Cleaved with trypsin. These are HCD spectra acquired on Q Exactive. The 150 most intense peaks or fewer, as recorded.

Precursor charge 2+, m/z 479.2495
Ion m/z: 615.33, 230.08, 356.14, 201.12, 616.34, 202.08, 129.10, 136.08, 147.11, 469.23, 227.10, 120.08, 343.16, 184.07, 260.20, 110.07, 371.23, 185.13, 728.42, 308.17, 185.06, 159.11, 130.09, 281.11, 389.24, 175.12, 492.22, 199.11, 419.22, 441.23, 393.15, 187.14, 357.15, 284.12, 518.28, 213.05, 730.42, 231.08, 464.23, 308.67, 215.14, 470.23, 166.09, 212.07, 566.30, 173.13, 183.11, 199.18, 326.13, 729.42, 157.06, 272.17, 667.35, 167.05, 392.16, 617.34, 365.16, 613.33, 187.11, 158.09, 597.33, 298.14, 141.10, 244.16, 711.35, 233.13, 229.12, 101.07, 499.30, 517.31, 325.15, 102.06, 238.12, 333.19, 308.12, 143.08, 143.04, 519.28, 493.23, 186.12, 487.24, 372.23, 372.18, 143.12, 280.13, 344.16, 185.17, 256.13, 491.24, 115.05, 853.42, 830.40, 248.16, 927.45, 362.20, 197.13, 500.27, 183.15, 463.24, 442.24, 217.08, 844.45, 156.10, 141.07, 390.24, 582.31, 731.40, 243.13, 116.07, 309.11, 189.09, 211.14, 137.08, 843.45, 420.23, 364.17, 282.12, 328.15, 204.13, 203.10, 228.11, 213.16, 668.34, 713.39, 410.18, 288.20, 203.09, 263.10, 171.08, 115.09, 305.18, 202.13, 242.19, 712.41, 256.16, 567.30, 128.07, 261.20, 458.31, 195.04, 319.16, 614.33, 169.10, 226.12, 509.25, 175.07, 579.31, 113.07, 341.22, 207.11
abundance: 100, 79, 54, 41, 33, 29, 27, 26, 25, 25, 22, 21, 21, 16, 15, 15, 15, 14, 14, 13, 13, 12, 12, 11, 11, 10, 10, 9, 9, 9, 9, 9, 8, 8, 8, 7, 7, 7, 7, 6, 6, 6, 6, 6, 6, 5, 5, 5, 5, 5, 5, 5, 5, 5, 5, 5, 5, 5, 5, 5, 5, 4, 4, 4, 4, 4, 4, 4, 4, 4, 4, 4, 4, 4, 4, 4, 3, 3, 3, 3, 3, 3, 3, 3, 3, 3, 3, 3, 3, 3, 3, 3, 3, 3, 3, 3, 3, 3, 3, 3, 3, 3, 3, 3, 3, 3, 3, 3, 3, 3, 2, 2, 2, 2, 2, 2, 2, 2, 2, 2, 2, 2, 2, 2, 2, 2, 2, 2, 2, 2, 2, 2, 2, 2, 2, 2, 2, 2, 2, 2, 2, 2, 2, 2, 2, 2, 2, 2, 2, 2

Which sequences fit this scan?
NDIPEELK
Match confidence: 99%
Lower-ranked matches: -

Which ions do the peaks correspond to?
| m/z | ion |
|---|---|
| 102.06 | imm(E) |
| 129.10 | y1-H2O |
| 130.09 | y1-NH3 |
| 147.11 | y1 |
| 202.08 | a2 |
| 203.09 | a2 isotope |
| 212.07 | b2-H2O |
| 213.05 | b2-NH3 |
| 230.08 | b2 |
| 231.08 | b2 isotope |
| 242.19 | y2-H2O |
| 260.20 | y2 |
| 261.20 | y2 isotope |
| 308.17 | y5++ |
| 308.67 | y5++ isotope |
| 325.15 | b3-H2O |
| 326.13 | b3-NH3 |
| 343.16 | b3 |
| 344.16 | b3 isotope |
| 356.14 | internal-PEE |
| 357.15 | internal-PEE isotope |
| 371.23 | y3-H2O |
| 372.18 | internal-EEL |
| 372.23 | y3-H2O isotope |
| 389.24 | y3 |
| 390.24 | y3 isotope |
| 469.23 | internal-IPEE |
| 470.23 | internal-IPEE isotope |
| 500.27 | y4-H2O |
| 518.28 | y4 |
| 519.28 | y4 isotope |
| 597.33 | y5-H2O |
| 615.33 | y5 |
| 616.34 | y5 isotope |
| 617.34 | y5 2nd isotope |
| 728.42 | y6 |
| 729.42 | y6 isotope |
| 843.45 | y7 |

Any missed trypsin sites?
Count: 0.

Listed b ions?
b2 and b3.

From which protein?
Zinc finger protein 706 (CG15715, Q8SYZ3), residues 68 to 75 (shared; other genes: 1).